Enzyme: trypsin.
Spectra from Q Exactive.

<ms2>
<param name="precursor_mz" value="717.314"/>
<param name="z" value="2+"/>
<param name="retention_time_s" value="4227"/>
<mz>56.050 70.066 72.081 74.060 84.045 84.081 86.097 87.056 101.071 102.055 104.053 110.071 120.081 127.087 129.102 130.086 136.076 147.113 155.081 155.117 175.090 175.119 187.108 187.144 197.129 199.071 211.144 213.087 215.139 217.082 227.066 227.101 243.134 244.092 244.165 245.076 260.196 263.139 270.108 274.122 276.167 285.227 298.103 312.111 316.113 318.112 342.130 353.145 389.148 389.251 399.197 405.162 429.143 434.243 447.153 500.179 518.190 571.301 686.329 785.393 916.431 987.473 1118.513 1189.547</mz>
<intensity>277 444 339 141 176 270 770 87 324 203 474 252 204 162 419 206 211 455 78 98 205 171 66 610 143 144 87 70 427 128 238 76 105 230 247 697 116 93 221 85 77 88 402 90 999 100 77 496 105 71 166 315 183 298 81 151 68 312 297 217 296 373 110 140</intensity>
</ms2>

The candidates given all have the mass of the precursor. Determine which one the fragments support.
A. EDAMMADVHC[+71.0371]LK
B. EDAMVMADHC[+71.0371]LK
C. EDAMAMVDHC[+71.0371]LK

Answer: C (EDAMAMVDHC[+71.0371]LK).

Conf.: secure
Identified fragments: immonium V = 72.081 | immonium E-H2O = 84.045 | immonium K-NH3 = 84.081 | immonium L/I = 86.097 | a1 = 102.055 | immonium M = 104.053 | immonium H = 110.071 | y1-H2O = 129.102 | y1-NH3 = 130.086 | y1 = 147.113 | a2 = 217.082 | b2-H2O = 227.066 | b2 = 245.076 | y2 = 260.196 | internal-AMA = 274.122 | b3-H2O = 298.103 | internal-HC[+71.0371] = 312.111 | b3 = 316.113 | internal-DAM = 318.112 | internal-DAMA = 389.148 | internal-AMAM = 405.162 | b4-H2O = 429.143 | y3 = 434.243 | b4 = 447.153 | b5-H2O = 500.179 | b5 = 518.190 | y4 = 571.301 | y5 = 686.329 | y6 = 785.393 | y7 = 916.431 | y8 = 987.473 | y9 = 1118.513 | y10 = 1189.547